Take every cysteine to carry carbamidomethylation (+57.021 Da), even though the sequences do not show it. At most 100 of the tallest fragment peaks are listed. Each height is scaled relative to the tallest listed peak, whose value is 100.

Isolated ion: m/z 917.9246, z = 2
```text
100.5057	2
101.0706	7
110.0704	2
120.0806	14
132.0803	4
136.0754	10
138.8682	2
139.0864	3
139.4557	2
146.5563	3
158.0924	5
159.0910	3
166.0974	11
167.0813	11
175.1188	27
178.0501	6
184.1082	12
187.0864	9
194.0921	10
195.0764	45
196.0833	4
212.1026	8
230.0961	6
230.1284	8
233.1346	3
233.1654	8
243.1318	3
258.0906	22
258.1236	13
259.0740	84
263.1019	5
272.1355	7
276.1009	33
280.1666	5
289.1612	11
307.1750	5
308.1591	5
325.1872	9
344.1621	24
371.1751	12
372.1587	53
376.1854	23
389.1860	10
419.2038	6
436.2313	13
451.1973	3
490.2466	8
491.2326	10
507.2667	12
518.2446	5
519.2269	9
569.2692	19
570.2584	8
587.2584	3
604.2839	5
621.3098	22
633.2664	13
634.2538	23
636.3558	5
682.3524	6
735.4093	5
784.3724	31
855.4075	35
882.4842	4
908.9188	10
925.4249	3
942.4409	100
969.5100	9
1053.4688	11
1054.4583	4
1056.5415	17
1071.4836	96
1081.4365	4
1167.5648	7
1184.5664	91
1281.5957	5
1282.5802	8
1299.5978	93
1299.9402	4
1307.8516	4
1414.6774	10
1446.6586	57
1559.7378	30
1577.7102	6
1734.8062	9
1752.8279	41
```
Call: QM[+15.9949]LFDLESAYNAFNR
Estimated probability: 99%
Lower-ranked matches: nothing close
Modified residues: oxidation on M2 | Formula: C81H119N21O26S | Calculated mass: 1833.8356 Da | Cleavages seen: 13 of 14 | Precursor neutral mass: 1833.835 Da
Ions assigned:
942.4409 → y8
1071.4836 → y9
1299.5978 → y11
1184.5664 → y10
259.0740 → b2-NH3
1446.6586 → y12
372.1587 → b3-NH3
855.4075 → y7
276.1009 → b2
784.3724 → y6
1559.7378 → y13
175.1188 → y1
634.2538 → b5-NH3
376.1854 → int(LFD)
621.3098 → y5
258.0906 → b2-H2O
120.0806 → immonium F
436.2313 → y3
633.2664 → b5-H2O
371.1751 → b3-H2O
507.2667 → y4
1053.4688 → y9-H2O
289.1612 → y2
908.9188 → precursor-H2O(2+)
136.0754 → immonium Y
389.1860 → b3
325.1872 → b3-CH4SO
519.2269 → b4-NH3
212.1026 → b2-CH4SO
272.1355 → y2-NH3
101.0706 → a1
419.2038 → y3-NH3
604.2839 → y5-NH3
263.1019 → int(FD)
518.2446 → b4-H2O
158.0924 → y1-NH3
1054.4583 → y9-NH3
243.1318 → int(LE)

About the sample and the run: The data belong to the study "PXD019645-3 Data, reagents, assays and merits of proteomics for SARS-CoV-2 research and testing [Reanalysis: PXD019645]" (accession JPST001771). Conditions of this sample: material: cells. Digested with trypsin. Instrument | Orbitrap Fusion Lumos.